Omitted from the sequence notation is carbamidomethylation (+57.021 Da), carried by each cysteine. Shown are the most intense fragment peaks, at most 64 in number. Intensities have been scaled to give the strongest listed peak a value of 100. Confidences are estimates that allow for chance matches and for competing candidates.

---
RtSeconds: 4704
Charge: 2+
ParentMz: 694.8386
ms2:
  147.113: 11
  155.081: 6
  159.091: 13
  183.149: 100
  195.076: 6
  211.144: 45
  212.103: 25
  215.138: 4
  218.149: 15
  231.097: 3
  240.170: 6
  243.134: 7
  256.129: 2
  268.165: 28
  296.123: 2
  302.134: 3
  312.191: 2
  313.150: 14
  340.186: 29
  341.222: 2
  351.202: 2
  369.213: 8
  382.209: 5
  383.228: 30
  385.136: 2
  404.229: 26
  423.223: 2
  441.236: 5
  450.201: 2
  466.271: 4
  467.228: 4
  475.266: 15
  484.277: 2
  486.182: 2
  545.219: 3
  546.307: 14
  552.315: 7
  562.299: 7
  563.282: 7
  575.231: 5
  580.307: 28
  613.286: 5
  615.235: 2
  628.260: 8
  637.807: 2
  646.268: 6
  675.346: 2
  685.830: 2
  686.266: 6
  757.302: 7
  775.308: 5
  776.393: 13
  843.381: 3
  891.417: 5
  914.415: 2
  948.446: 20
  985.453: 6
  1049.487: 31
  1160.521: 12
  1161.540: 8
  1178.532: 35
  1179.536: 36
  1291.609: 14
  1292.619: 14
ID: PLETGDTEAAWAK (prob. 0.99)
Intensity explained: 66%
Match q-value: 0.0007
Protein: Peptidoglycan-associated lipoprotein (pal, A0A1Z3NBG7)
Protein positions: 146-158
Organism: Bdellovibrio bacteriovorus
Residues the ladder does not order: none
Peak annotations:
147.113  y1
159.091  imm W
183.149  a2
211.144  b2
215.138  internal-LE-28
218.149  y2
231.097  internal-ET
243.134  internal-LE
302.134  internal-TEA
312.191  a3
340.186  b3
404.229  y3
423.223  b4-18
441.236  b4
475.266  y4
546.307  y5
613.286  b6
637.807  y12-17^2
675.346  y6
685.830  precursor-18^2
776.393  y7
843.381  b8
891.417  y8
914.415  b9
948.446  y9
985.453  b10
1049.487  y10
1160.521  y11-18
1178.532  y11
1179.536  y11 iso1
1291.609  y12
1292.619  y12 iso1

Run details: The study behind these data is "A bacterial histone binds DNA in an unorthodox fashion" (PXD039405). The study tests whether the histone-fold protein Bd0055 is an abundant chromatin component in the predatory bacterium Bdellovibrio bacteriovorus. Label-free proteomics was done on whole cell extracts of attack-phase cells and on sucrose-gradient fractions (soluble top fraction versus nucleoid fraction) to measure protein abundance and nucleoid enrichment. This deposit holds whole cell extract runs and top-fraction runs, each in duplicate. Recorded for this sample: organism: Bdellovibrio bacteriovorus; material: cells; extract: whole cell extract; method: Q Exactive, HCD, 120 min gradient. Peptides were produced with trypsin as the protease. Fragmentation was done with HCD.